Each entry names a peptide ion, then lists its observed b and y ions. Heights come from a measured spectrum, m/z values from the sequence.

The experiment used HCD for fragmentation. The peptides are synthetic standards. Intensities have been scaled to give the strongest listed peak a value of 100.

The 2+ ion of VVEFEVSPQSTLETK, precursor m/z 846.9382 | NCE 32
147.113 4 y1
199.144 59 b2
248.160 13 y2
328.187 40 b3
377.203 7 y3
452.243 7 y8++
475.255 11 b4
490.287 12 y4
495.759 1 y9++
591.335 12 y5
604.298 17 b5
678.367 19 y6
703.366 3 b6
790.398 2 b7
806.425 6 y7
903.478 92 y8
990.510 100 y9
1089.579 54 y10
1218.621 31 y11
1365.690 28 y12
1494.732 15 y13

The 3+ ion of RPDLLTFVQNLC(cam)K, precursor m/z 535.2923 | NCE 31
147.113 40 y1
307.143 28 y2
369.188 47 b3
482.272 100 b4
534.270 35 y4
595.356 70 b5
662.329 92 y5
696.404 92 b6
761.397 79 y6
843.472 75 b7
908.466 36 y7

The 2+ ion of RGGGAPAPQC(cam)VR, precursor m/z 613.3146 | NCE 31
175.119 74 y1
214.130 3 b2
274.187 8 y2
328.173 3 b4
332.680 4 b8++
396.709 6 b9++
399.210 22 b5
414.213 4 y7++
476.725 10 b10++
496.263 4 b6
567.300 100 b7
659.329 19 y5
664.353 3 b8
792.411 29 b9
827.419 38 y7
898.456 5 y8
952.442 14 b10
1012.499 10 y10
1051.510 22 b11
1069.521 42 y11

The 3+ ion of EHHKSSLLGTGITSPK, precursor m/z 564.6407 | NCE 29
147.113 19 y1
244.166 19 y2
267.109 27 b2
331.198 9 y3
352.203 3 y7++
404.168 9 b3
410.209 8 b7++
432.245 12 y4
437.256 3 y9++
466.751 27 b8++
495.262 6 b9++
532.263 8 b4
545.329 8 y5
545.786 8 b10++
574.296 3 b11++
602.351 34 y6
630.838 4 b12++
644.877 8 y13++
703.398 20 y7
713.407 31 y14++
760.420 100 y8
819.411 8 b7
873.504 25 y9
932.495 3 b8
986.588 3 y10

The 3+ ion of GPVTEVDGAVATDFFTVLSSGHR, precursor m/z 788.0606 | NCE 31
155.081 51 b2
175.119 19 y1
254.150 32 b3
312.178 4 y2
328.677 4 y6++
355.198 20 b4
369.199 14 y3
428.735 8 y8++
456.231 29 y4
484.240 16 b5
502.270 10 y9++
543.263 92 y5
575.804 5 y10++
583.309 19 b6
656.347 100 y6
683.841 9 y12++
719.360 10 y13++
755.416 51 y7
768.894 7 y14++
826.394 30 b9
832.923 11 y16++
856.464 83 y8
890.437 20 y17++
925.463 31 b10
939.971 15 y18++
996.500 16 b11
1003.532 42 y9
1055.016 19 y20++
1097.547 6 b12
1104.550 5 y21++
1150.600 17 y10
1212.574 28 b13
1265.627 16 y11
1359.643 8 b14
1366.675 18 y12
1437.712 26 y13
1536.781 7 y14

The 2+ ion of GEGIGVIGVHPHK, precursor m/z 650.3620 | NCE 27
147.113 19 y1
187.071 13 b2
244.093 40 b3
284.172 9 y2
357.177 14 b4
381.224 42 y3
472.277 22 y9++
513.267 25 b6
518.283 18 y4
557.330 42 y11++
674.373 64 y6
787.457 84 y7
886.526 12 y8
919.500 24 b10
943.547 100 y9

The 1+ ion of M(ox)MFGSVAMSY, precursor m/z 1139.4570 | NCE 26
269.113 8 y2
279.083 36 b2
400.154 6 y3
426.152 27 b3
471.191 9 y4
483.173 36 b4
570.205 38 b5
657.291 6 y6
669.273 61 b6
714.313 10 y7
740.311 100 b7
861.381 45 y8
871.351 57 b8
958.383 30 b9

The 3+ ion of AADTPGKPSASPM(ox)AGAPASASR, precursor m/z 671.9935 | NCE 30
143.081 15 b2
175.119 4 y1
258.108 22 b3
262.151 2 y2
294.659 31 y6++
330.177 2 y7++
333.188 2 y3
359.156 37 b4
420.220 7 y4
467.724 3 y10++
491.257 6 y5
492.243 2 b11++
513.230 1 b6
516.251 92 y11++
540.770 3 b12++
559.767 5 y12++
588.310 100 y6
614.287 5 b13++
641.325 5 b7
649.806 2 b14++
659.347 13 y7
678.317 6 b15++
687.328 8 y15++
713.835 2 b16++
716.369 47 y8
751.375 2 y16++
779.886 4 y17++
787.406 47 y9
825.410 2 b9
828.412 54 y18++
841.396 2 b19++
878.936 3 y19++
934.441 9 y10
936.449 7 y20++
983.479 25 b11
1031.494 6 y11
1118.526 2 y12
1373.648 6 y15